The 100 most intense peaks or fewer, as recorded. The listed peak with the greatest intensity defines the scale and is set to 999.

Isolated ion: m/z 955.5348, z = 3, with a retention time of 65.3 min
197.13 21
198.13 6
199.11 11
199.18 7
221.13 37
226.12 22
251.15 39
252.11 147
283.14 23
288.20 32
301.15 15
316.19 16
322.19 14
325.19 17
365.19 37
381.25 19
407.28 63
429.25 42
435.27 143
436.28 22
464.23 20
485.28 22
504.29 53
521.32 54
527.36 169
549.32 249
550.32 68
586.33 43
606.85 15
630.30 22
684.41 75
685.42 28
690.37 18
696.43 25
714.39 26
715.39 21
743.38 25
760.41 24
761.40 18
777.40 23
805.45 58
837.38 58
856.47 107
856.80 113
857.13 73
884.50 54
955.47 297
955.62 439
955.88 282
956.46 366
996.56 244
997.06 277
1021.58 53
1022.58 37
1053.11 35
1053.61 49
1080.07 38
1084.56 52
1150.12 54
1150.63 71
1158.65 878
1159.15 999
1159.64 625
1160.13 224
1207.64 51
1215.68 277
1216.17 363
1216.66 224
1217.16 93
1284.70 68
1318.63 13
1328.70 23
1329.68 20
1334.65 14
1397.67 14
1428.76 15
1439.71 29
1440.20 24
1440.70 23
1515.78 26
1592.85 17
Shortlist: {"LAIHNPNLPATLPVNSPTLPPVRYNR": "possible"}
Measured neutral mass: 2863.583 Da
Matched peaks: int PV 197.13, int PT 199.11, int IH 251.15, int HN 252.11, int VNS-H2O 283.14, int VNS 301.15, int AIH 322.19, int PNL 325.19, a4 407.28, b4 435.27, b4 M+1 436.28, a5 521.32, b5 549.32, b5 M+1 550.32, y10++ 606.85, y5-NH3 690.37, b7-NH3 743.38, b7 760.41, y14++ 805.45, b8-NH3 856.47, y18++ 996.56, y18++ M+1 997.06, y19++ 1053.11, y19++ M+1 1053.61, y21-NH3++ 1150.12, y21-NH3++ M+1 1150.63, y21++ 1158.65, y21++ M+1 1159.15, y21++ M+2 1159.64, y22++ 1215.68, y14-NH3 1592.85

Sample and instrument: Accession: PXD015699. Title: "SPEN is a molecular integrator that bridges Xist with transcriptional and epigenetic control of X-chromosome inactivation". The sample material stems from Mus musculus. Peptides were produced with trypsin as the protease. Peptides were fragmented with HCD and the spectra were recorded on Q Exactive HF-X.